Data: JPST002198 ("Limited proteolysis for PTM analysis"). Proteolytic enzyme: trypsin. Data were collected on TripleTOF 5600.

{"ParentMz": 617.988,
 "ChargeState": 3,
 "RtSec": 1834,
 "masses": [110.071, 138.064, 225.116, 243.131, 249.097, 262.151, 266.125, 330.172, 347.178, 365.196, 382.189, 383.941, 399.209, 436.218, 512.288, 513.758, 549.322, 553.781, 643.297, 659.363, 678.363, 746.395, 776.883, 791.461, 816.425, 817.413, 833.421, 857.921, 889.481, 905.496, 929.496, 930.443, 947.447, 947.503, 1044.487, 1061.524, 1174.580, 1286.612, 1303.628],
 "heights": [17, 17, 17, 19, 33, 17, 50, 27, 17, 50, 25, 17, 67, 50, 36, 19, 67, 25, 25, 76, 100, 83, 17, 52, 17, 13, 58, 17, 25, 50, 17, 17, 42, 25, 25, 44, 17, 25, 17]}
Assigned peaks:
678.363 b6
746.395 y6
659.363 y5
399.209 y3
549.322 b5
833.421 y7
905.496 b8
266.125 b2
365.196 b3
1061.524 y9
512.288 y4
249.097 b2-NH3
553.781 b10 2+
382.189 y3-NH3
1044.487 y9-NH3
1286.612 y11-NH3
930.443 y8-NH3
110.071 immonium H
262.151 y2
347.178 b3-H2O
1174.580 y10
1303.628 y11
Putative IDs:
#1 HQVALEINNSSFLHSR	very high
PTMs: none
Formula: C80H126N26O25
Monoisotopic mass: 1850.9387 Da
Bond coverage: 12 of 15
Protein match: Probable phosphatase YcdX (ycdX, Q8X9J6)
Protein positions: 151-166
Taxon: Escherichia coli
Order not shown by the fragments: H1-Q2, A4-L5, S15-R16